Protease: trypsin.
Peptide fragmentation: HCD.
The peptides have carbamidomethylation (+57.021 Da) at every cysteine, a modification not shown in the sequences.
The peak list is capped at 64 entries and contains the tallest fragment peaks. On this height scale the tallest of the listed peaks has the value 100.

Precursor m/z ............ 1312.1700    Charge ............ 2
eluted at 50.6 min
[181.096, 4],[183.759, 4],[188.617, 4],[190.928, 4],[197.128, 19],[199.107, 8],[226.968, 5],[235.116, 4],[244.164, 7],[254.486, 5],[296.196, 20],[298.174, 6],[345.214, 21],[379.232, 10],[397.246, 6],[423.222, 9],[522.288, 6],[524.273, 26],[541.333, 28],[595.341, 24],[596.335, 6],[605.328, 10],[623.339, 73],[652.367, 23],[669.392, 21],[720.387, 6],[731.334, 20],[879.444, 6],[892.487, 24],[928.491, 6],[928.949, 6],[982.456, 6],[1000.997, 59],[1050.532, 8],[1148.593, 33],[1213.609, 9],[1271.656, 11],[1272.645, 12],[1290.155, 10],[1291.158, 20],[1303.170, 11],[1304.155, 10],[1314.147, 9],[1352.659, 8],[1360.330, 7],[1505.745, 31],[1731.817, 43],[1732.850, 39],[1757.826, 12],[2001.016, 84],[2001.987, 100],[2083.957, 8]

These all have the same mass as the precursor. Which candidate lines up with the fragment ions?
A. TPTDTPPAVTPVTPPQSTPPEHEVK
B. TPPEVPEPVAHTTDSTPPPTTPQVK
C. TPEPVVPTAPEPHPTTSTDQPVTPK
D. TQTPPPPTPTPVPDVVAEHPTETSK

C, peptide TPEPVVPTAPEPHPTTSTDQPVTPK.

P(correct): 99%
Identified fragments: 244.164 is y(2) | 345.214 is y(3) | 541.333 is y(5) | 669.392 is y(6) | 1271.656 is y(12) | 1505.745 is y(14) | 2001.016 is y(19) | 1000.997 is y(19)++ | 1050.532 is y(20)++ | 1148.593 is y(22)++ | 199.107 is b(2) | 524.273 is b(5) | 623.339 is b(6) | 720.387 is b(7) | 892.487 is b(9) | 1352.659 is b(13) | 652.367 is y(6)-NH3 | 181.096 is b(2)-H2O | 605.328 is b(6)-H2O | 595.341 is a(6) | 1303.170 is prec-H2O++ | 197.128 is int(PV) | 296.196 is int(PVV) | 298.174 is int(VPT) | 397.246 is int(VVPT) | 423.222 is int(PEPV) | 522.288 is int(PEPVV)